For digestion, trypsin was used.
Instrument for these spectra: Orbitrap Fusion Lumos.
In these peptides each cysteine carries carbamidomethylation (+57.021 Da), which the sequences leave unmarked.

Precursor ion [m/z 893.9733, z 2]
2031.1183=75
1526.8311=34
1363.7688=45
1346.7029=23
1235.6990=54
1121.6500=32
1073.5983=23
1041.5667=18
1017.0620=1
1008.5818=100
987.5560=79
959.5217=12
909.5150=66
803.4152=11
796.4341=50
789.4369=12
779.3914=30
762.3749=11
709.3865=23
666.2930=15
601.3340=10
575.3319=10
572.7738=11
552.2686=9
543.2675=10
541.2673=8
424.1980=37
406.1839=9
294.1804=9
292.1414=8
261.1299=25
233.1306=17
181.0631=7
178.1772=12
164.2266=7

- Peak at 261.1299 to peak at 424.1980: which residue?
  That is a gap of 163.0681, so it matches tyrosine (Y) (residue mass 163.0633).

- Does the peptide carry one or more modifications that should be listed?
  Yes, the following: oxidation on M1.

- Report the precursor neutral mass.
  Take the m/z, subtract 1.00728, multiply what remains by 2, and you get 1785.932 Da.

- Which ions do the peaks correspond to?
  m/z 233.1306: a2
m/z 261.1299: b2
m/z 294.1804: y2
m/z 406.1839: b3-H2O
m/z 424.1980: b3
m/z 666.2930: b5
m/z 709.3865: y7
m/z 779.3914: y8-NH3
m/z 796.4341: y8
m/z 909.5150: y9
m/z 1008.5818: y10
m/z 1121.6500: y11
m/z 1235.6990: y12
m/z 1363.7688: y13
m/z 1526.8311: y14

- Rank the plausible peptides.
  - M(+15.99)LYQNIVLSGGSTLFK (prob. 0.99)

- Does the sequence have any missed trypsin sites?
  Count: 0.

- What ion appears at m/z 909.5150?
  The ion observed at m/z 909.5150 is y9. It represents the last 9 residues (LSGGSTLFK), charge 1+.

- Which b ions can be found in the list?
  b2, b3 and b5.

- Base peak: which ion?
  The signal at m/z 1008.5818 is annotated y10: the last 10 residues (VLSGGSTLFK), charge 1+.